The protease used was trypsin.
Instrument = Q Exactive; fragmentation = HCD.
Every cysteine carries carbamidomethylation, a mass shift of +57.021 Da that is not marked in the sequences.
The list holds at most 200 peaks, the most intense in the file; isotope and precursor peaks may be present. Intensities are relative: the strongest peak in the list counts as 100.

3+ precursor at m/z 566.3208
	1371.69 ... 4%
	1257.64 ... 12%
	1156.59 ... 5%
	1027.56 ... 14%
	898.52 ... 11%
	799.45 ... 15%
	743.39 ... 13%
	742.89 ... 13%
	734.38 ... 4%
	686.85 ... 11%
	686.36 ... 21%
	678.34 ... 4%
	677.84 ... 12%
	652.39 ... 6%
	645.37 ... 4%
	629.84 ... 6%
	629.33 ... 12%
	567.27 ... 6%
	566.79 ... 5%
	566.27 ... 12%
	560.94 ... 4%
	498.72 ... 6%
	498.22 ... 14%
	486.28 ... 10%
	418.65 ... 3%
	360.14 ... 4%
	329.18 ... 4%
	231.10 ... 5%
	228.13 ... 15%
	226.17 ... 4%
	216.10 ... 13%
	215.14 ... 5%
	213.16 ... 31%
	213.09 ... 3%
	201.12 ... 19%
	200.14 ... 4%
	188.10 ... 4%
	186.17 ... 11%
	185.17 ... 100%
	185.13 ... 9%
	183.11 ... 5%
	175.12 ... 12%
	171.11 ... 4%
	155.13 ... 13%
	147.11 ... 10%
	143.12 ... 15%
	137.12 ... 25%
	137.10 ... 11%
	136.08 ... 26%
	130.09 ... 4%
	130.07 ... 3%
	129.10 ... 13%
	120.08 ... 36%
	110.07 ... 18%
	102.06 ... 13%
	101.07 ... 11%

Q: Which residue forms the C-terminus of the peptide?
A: Lysine [K].

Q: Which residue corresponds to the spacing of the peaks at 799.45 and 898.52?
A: The two peaks differ by 99.07; this matches valine (V), residue mass 99.07.

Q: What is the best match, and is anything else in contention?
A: LVINTEEVFR[+10.0083]PYAK[+8.0142]
Match confidence: high, 99%

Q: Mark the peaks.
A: imm E (102.06), imm F (120.08), imm Y (136.08), y1-H2O (137.12), y1 (155.13), a2 (185.17), a2 M+1 (186.17), int. NT-CO (188.10), int. IN-CO (200.14), int. TE-H2O (213.09), b2 (213.16), int. NT (216.10), y2 (226.17), int. IN (228.13), int. TE (231.10), int. TEE (360.14), y4 (486.28), y10^2 (629.33), y5 (652.39), y11-NH3^2 (677.84), y11-NH3^2 M+1 (678.34), y11^2 (686.36), y12-NH3^2 (734.38), y12^2 (742.89), y12^2 M+1 (743.39), y6 (799.45), y7 (898.52), y8 (1027.56), y9 (1156.59), y10 (1257.64), y11 (1371.69)